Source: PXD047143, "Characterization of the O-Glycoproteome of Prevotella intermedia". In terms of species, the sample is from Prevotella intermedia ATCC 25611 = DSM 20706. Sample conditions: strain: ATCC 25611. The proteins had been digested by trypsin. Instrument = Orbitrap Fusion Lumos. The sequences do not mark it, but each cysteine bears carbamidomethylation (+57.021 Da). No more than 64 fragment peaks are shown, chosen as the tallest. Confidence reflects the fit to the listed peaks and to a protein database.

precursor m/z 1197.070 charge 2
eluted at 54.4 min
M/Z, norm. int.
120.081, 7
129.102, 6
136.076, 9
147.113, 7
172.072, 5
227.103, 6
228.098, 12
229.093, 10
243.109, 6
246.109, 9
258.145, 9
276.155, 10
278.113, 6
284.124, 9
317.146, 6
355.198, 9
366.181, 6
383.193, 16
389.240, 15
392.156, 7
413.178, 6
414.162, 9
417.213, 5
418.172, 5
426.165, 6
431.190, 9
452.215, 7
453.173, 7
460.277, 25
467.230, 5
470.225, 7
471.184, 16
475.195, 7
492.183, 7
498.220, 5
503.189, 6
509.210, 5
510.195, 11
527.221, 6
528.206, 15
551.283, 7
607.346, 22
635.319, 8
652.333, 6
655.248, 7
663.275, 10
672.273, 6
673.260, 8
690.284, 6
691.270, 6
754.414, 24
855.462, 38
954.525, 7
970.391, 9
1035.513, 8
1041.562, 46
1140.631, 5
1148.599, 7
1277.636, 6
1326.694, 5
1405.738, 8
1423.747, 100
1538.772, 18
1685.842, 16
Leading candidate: STGANGGYFDPEGVSVTFFALEK, probability 0.99
PTMs: none | Molecular formula: C109H157N25O36 | Monoisotopic mass: 2392.1223 Da | Bond coverage: 17 of 22 | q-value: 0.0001
Identified fragments: 120.081 = immonium F | 129.102 = y1-H2O | 136.076 = immonium Y | 147.113 = y1 | 172.072 = int. NG | 227.103 = int. PE | 228.098 = b3-H2O | 229.093 = int. NGG | 243.109 = int. GAN | 246.109 = b3 | 258.145 = y2-H2O | 276.155 = y2 | 278.113 = int. GGY | 284.124 = int. PEG | 317.146 = b4 | 366.181 = int. FFA | 383.193 = int. PEGV | 389.240 = y3 | 392.156 = int. NGGY | 413.178 = b5-H2O | 414.162 = b5-NH3 | 426.165 = int. YFD | 431.190 = b5 | 460.277 = y4 | 467.230 = int. TFFA | 470.225 = int. PEGVS | 471.184 = b6-NH3 | 527.221 = b7-H2O | 528.206 = b7-NH3 | 607.346 = y5 | 690.284 = b8-H2O | 691.270 = b8-NH3 | 754.414 = y6 | 855.462 = y7 | 954.525 = y8 | 970.391 = b10 | 1041.562 = y9 | 1140.631 = y10 | 1326.694 = y12 | 1405.738 = y13-H2O | 1423.747 = y13 | 1538.772 = y14 | 1685.842 = y15